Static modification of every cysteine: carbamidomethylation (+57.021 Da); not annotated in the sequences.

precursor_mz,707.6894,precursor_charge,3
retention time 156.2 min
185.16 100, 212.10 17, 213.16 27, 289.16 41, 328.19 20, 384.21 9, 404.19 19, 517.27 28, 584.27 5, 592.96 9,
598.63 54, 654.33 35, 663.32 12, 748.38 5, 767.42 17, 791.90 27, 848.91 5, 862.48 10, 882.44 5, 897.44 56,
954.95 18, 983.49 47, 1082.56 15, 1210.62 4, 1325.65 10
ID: VIDPNSGLDQVTDLHLDGGR
Probability: 0.98
Molecular formula: C89H145N27O33; Theoretical neutral mass: 2120.0498 Da; Bond coverage: 15 of 19; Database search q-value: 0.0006; Source protein: Dihydroorotase-like protein (pyrC', Q88D29); Position in protein: 10-29; Neutral mass: 2120.046 Da; Order taken from the database: V1-I2, G7-L8, G18-R20
Ion assignments: 289.16 is y3 +GGR | 404.19 is y4 +D | 517.27 is y5 +L | 654.33 is y6 +H | 767.42 is y7 +L | 384.21 is y7²⁺ | 882.44 is y8 +D | 983.49 is y9 +T | 1082.56 is y10 +V | 1210.62 is y11 +Q | 1325.65 is y12 +D | 663.32 is y12²⁺ | 748.38 is y14²⁺ +GL | 791.90 is y15²⁺ +S | 848.91 is y16²⁺ +N | 897.44 is y17²⁺ +P | 598.63 is y17³⁺ | 954.95 is y18²⁺ +D | 213.16 is b2 +VI | 328.19 is b3 +D | 185.16 is a2 | 212.10 is internal PN | 584.27 is internal PNSGLD

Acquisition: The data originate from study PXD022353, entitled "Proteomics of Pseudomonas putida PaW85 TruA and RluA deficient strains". Sample species: Pseudomonas putida KT2440. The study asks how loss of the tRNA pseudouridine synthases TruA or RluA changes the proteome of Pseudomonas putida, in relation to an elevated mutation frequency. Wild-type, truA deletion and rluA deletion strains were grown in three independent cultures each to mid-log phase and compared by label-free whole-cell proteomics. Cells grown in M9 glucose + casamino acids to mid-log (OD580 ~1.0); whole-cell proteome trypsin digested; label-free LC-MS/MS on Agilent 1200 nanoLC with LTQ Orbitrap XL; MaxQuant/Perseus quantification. The sample: strain: PaW85 (KT2440 isogenic); material: whole cells; genotype: rluA deletion; medium: M9 glucose + casamino acids; time: mid-log phase. Digestion: trypsin. Data acquired on LTQ Orbitrap XL.